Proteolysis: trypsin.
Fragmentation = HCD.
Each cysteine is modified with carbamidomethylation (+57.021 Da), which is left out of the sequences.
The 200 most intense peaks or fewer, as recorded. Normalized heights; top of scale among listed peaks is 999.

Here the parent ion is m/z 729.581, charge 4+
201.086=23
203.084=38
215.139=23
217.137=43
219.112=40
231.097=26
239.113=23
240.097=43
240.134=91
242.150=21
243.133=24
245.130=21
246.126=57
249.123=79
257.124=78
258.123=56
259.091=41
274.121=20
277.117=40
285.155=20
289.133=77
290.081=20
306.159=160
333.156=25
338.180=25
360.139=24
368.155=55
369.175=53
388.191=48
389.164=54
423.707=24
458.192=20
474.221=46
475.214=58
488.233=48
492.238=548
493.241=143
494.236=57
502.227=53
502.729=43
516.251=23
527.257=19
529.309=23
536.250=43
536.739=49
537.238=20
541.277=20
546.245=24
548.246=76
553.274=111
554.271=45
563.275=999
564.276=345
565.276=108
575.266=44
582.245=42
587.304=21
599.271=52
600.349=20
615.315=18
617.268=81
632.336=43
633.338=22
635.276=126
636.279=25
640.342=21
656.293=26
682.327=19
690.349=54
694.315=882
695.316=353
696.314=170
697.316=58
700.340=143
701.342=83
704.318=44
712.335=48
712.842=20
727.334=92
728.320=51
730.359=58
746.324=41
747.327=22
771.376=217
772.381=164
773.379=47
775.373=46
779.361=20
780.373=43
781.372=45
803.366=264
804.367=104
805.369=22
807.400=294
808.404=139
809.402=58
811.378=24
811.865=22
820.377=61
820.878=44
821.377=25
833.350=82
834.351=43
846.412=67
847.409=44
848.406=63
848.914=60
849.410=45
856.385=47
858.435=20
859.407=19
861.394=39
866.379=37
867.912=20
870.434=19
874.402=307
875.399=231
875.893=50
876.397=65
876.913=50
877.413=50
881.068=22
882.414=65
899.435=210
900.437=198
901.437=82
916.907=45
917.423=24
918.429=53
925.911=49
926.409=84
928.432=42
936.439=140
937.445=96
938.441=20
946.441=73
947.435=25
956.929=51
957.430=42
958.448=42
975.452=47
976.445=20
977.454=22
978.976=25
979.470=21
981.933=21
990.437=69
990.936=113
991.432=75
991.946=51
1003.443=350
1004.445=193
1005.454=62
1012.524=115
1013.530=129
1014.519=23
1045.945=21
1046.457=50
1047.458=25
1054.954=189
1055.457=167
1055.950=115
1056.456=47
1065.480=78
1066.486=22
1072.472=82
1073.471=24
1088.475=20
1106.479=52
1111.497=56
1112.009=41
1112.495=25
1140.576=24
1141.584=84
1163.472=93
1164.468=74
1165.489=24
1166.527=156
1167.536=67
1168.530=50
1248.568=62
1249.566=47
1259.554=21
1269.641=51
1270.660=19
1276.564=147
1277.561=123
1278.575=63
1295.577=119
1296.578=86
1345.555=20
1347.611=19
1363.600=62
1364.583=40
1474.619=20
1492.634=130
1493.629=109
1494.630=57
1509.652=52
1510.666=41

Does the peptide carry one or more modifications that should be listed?
No, nothing to report.

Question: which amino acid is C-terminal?
Residue: arginine (R).

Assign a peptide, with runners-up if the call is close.
FEDRSPAAECLSEKETEELMAWMR (near certain)

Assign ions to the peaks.
y4 = 563.275, y5 = 694.315, y3 = 492.238, y5+i = 695.316, b9 = 1003.443, y4+i = 564.276, b8 = 874.402, y6 = 807.400, b7 = 803.366, b8+i = 875.399, b9+i = 1004.445, b18^2 = 1054.954, y5+2i = 696.314, b18^2+i = 1055.457, y2 = 306.159, y9 = 1166.527, b11 = 1276.564, y3+i = 493.241, y7 = 936.439, y6+i = 808.404, b13 = 1492.634, b5 = 635.276, b11+i = 1277.561, y10 = 1295.577, b18^2+2i = 1055.950, b17^2+i = 990.936, b13+i = 1493.629, y4+2i = 565.276, b7+i = 804.367, y7+i = 937.445, b10 = 1163.472, internal PAA = 240.134, y10+i = 1296.578, b16^2+i = 926.409, b5-H2O = 617.268, a2 = 249.123, y8 = 1065.480, y2-NH3 = 289.133, b4 = 548.246, b17^2+2i = 991.432, b10+i = 1164.468, b17^2 = 990.437, y9+i = 1167.536, a8 = 846.412, b8+2i = 876.397, b11+2i = 1278.575, a11 = 1248.568, b9+2i = 1005.454, b12 = 1363.600, y13^2 = 820.377, y3-NH3 = 475.214, y6+2i = 809.402, y5+3i = 697.316, internal CL-CO = 246.126, b13+2i = 1494.630, internal AW = 258.123, b19^2 = 1111.497, internal MAW = 389.164, internal PAAE = 369.175, b9^2 = 502.227, y7-H2O = 918.429, y15^2 = 956.929, y14^2 = 876.913, y14^2+i = 877.413, y9+2i = 1168.530, b16^2 = 925.911, internal EKET = 488.233, y11^2 = 712.335, a11+i = 1249.566, b18^2+3i = 1056.456, a9 = 975.452, b8-H2O = 856.385, internal SEKE = 474.221, a7 = 775.373, b16-H2O^2 = 916.907, y13^2+i = 820.878, a8+i = 847.409, internal LM-CO = 217.137, b9^2+i = 502.729, b10^2 = 582.245, y15^2+i = 957.430, internal EE = 259.091, b2 = 277.117, internal MA = 203.084, b15-H2O^2 = 866.379, internal ET = 231.097, y13^2+2i = 821.377, b5+i = 636.279, y4-NH3 = 546.245, y13-H2O^2 = 811.378, internal ETE = 360.139, internal EL = 243.133, internal AE = 201.086, internal EL-CO = 215.139, b7+2i = 805.369, y8+i = 1066.486, y13-NH3^2 = 811.865, b17-NH3^2 = 981.933, b18-H2O^2 = 1045.945, internal LM = 245.130, y7+2i = 938.441, y11^2+i = 712.842, internal CL = 274.121, internal EC = 290.081, b13-H2O = 1474.619, y14-H2O^2 = 867.912
Likely co-fragmented peptide: FANSLVGVQQQLQAFNTYR [z=3] - b2 = 219.112, b3 = 333.156, y2 = 338.180, y4 = 553.274, b6 = 632.336, y5 = 700.340, y6 = 771.376, y7 = 899.435, y8 = 1012.524, y9 = 1140.576